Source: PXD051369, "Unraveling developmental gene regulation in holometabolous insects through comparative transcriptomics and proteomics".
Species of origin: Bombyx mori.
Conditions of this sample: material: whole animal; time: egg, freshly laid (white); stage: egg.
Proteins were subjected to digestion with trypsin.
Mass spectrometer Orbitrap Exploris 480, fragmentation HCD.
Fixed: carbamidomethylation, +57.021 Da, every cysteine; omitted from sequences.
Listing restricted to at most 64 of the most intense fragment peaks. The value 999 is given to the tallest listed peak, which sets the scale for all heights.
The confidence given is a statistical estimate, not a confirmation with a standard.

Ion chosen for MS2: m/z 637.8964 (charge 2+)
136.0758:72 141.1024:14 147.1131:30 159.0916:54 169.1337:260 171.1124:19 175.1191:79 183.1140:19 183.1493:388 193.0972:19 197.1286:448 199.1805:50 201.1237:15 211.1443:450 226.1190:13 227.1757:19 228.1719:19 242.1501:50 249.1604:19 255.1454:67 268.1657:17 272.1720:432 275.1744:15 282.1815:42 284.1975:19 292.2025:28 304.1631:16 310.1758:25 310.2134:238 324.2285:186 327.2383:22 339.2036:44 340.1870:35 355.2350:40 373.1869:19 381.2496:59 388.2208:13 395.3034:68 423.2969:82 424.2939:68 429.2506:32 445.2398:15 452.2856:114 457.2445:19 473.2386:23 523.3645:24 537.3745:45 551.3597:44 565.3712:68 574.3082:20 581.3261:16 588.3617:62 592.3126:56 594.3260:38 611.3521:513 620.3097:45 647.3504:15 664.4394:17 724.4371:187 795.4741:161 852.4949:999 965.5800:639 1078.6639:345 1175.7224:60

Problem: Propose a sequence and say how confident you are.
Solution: VPLLGALPLEPR
ID confidence: 99%
Other possibilities: none

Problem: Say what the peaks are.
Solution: {"169.1337": "a2", "171.1124": "int(LG)", "175.1191": "y1", "183.1493": "int(PL-CO)", "197.1286": "b2", "199.1805": "int(LL-CO)", "211.1443": "int(PL)", "227.1757": "int(LL)", "242.1501": "int(LGA)", "255.1454": "y2-NH3", "272.1720": "y2", "282.1815": "int(ALP)", "284.1975": "int(LLG)", "292.2025": "b3-H2O", "310.2134": "b3", "324.2285": "int(PLL)", "339.2036": "int(GALP)", "340.1870": "int(PLE)", "355.2350": "int(LLGA)", "381.2496": "int(PLLG)", "395.3034": "a4", "423.2969": "b4", "452.2856": "int(PLLGA)", "523.3645": "a6", "551.3597": "b6", "565.3712": "int(PLLGAL)", "588.3617": "y11²⁺", "594.3260": "y5-NH3", "611.3521": "y5", "664.4394": "b7", "724.4371": "y6", "795.4741": "y7", "852.4949": "y8", "965.5800": "y9", "1078.6639": "y10", "1175.7224": "y11"}

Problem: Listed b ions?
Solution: b2, b3, b4, b6 and b7.

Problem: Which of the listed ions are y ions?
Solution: y1, y2, y5, y6, y7, y8, y9, y10 and y11.

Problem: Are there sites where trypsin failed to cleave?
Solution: Count: 0.

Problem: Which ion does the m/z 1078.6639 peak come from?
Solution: The signal at m/z 1078.6639 corresponds to y10, namely the last 10 residues (LLGALPLEPR), charge 1+.